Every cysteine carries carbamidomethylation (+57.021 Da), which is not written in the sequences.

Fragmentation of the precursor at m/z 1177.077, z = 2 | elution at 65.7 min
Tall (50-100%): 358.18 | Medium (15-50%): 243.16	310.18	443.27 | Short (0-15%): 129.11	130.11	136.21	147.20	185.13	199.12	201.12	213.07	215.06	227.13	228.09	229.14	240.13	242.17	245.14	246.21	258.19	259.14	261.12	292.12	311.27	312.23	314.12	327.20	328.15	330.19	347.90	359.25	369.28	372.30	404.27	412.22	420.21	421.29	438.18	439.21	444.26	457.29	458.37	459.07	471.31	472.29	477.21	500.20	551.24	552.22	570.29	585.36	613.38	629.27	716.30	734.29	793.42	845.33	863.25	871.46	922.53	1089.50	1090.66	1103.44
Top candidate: LEDLVQESMEEKEELLQYK (0.99)
Explained intensity: 51%
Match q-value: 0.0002
From protein: Dystonin (DST, Q03001)
Location: 843-861
Measured neutral mass: 2352.139 Da
Stretches of unproven order: L1-E2, Q6-K12, E14-L15
Peak annotations:
129.11,y1-H2O
136.21,imm Y
147.20,y1
215.06,a2
243.16,b2
292.12,y2-H2O
310.18,y2
330.19,a3
358.18,b3
359.25,b3 iso1
420.21,y3-H2O
421.29,y3-NH3
438.18,y3
443.27,a4
471.31,b4
551.24,y4
570.29,b5
793.42,y6
922.53,y7

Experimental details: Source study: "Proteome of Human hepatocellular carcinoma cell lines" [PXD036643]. The sample comes from Homo sapiens. Conditions of this sample: run type: fraction series; strain: HCCLM3; material: cultured cells; health: hepatocellular carcinoma; medium: DMEM with 10% fetal bovine serum; extract: whole-cell lysate tryptic peptides, high-pH reversed-phase fractionated; fraction: 3. Protease for the digest: trypsin. Acquisition details: instrument Q Exactive HF, fragmentation HCD. The fragment scans are low resolution (about ±0.5 m/z).